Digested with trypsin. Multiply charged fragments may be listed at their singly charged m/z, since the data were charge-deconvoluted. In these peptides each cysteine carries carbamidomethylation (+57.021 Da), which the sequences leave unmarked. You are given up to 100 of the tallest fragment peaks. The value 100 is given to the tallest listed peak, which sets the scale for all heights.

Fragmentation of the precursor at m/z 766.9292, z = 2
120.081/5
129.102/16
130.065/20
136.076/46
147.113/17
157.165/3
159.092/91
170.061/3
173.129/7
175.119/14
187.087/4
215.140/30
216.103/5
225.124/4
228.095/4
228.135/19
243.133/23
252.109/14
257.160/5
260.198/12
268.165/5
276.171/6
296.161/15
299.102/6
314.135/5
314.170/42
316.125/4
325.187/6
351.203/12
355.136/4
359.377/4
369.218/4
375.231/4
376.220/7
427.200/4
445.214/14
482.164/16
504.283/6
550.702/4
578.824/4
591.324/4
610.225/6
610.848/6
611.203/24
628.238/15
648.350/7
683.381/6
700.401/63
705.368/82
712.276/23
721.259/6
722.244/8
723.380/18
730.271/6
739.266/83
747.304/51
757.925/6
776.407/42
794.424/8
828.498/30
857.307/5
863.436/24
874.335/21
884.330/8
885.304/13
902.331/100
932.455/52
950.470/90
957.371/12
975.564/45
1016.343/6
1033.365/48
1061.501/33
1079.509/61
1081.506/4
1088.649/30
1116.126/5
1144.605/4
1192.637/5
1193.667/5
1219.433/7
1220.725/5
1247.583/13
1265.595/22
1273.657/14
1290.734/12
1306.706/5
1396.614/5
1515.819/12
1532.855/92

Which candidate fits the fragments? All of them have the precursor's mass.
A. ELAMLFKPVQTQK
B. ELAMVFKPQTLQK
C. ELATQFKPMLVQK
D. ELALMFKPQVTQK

Option A.

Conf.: very high, 99%
Ion assignments:
120.081: immonium F
129.102: y1-H2O
147.113: y1
215.140: a2
225.124: b2-H2O
243.133: b2
257.160: y2-H2O
296.161: b3-H2O
314.170: b3
325.187: internal PVQ
376.220: y3
427.200: b4-H2O
445.214: b4
504.283: y4
683.381: y6-NH3
700.401: y6
705.368: b6
757.925: p-H2O++
828.498: y7
975.564: y8
1088.649: y9
1290.734: y11
1532.855: p